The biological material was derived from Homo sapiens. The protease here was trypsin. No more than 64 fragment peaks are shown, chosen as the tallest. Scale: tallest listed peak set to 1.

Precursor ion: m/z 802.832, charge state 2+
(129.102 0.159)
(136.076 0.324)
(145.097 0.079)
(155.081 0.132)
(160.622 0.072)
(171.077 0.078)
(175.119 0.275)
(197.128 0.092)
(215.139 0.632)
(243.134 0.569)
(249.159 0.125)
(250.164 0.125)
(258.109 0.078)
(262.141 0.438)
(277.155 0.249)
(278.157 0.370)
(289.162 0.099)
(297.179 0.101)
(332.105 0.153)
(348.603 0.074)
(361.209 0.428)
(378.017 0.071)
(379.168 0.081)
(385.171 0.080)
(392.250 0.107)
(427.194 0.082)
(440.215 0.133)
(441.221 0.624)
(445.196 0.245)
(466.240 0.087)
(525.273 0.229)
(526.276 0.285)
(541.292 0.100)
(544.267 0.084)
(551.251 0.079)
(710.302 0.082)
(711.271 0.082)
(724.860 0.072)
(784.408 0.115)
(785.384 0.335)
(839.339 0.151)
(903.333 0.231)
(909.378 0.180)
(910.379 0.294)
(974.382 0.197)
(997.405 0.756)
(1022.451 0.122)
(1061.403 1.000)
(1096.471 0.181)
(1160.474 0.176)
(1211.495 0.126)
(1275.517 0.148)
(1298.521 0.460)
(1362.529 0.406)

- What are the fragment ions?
  175.12 -> y1 | 903.33 -> y6 | 974.38 -> y7 | 1061.40 -> y8 | 1160.47 -> y9 | 1275.52 -> y10 | 1362.53 -> y11 | 243.13 -> b2 | 445.20 -> b4 | 544.27 -> b5 | 839.34 -> y6-CH4SO | 910.38 -> y7-CH4SO | 997.41 -> y8-CH4SO | 1096.47 -> y9-CH4SO | 1211.50 -> y10-CH4SO | 215.14 -> a2 | 136.08 -> immonium Y

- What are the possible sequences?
  LESDVSAQ[+0.9840]M[+15.9949]EYC[+57.0215]R
Conf.: probable, 95%

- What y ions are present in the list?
  y1, y6, y7, y8, y9, y10 and y11.

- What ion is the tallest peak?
  The ion y8 gives the peak at m/z 1061.403; it corresponds to the last 8 residues (SAQMEYCR), charge 1+.

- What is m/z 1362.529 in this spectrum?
  Peak at m/z 1362.529, assigned y11: the last 11 residues (SDVSAQMEYCR), charge 1+.

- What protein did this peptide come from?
  Fibrinogen beta chain (FGB, P02675), residues 212 to 224.